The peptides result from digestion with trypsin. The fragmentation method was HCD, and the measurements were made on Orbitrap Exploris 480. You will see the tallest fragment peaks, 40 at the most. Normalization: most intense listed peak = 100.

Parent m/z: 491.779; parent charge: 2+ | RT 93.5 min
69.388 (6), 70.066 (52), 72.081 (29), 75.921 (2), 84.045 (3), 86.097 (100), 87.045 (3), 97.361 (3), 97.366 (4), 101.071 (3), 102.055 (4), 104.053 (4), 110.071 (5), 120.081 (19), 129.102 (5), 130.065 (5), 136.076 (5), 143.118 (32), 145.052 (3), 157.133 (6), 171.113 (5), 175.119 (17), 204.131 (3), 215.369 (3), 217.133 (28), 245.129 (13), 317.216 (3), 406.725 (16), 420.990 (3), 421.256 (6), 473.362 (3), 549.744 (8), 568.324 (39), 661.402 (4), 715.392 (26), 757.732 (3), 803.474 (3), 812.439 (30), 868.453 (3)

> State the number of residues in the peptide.
Residue count: 8.

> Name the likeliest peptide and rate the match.
GIPFFFVR - 99%

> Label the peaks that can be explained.
immonium P 70.066; immonium V 72.081; immonium L/I 86.097; immonium F 120.081; a2 143.118; b2 171.113; y1 175.119; PF-CO internal 217.133; PF internal 245.129; y6^2+ 406.725; y3 421.256; y4 568.324; y5 715.392; y6 812.439

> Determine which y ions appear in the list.
y1, y3, y4, y5 and y6.